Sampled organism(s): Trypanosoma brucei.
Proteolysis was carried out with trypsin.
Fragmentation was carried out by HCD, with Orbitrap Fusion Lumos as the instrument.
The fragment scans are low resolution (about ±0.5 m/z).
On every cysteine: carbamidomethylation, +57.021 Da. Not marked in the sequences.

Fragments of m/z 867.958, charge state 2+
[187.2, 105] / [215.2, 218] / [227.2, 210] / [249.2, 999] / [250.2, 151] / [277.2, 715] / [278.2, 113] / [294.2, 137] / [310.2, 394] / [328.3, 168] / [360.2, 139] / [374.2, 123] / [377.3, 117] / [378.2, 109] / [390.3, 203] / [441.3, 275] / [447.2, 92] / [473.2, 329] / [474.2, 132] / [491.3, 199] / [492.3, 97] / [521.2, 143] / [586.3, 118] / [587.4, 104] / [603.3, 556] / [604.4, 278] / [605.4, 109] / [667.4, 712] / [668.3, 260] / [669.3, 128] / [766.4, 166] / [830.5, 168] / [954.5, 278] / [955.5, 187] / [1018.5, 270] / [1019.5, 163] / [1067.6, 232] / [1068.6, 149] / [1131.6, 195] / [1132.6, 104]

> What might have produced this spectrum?
YILTLISTYPEFM[Oxidation]K
How sure: very strong, 99%

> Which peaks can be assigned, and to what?
mz,ion
249.2,a2
277.2,b2
294.2,y2
390.3,b3
441.3,y3
473.2,b4-H2O
474.2,b4-H2O isotope
491.3,b4
586.3,b5-H2O
667.4,y5
668.3,y5 isotope
830.5,y6
1018.5,y8
1019.5,y8 isotope
1131.6,y9
1132.6,y9 isotope

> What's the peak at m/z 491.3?
Assignment for m/z 491.3: b4, i.e. the first 4 residues (YILT), charge 1+.

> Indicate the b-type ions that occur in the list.
b2, b3 and b4.

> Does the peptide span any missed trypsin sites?
Missed cleavages: none.

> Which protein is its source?
NAD-specific glutamate dehydrogenase (Tb09.160.4310, Q38EX6), residues 357 to 370.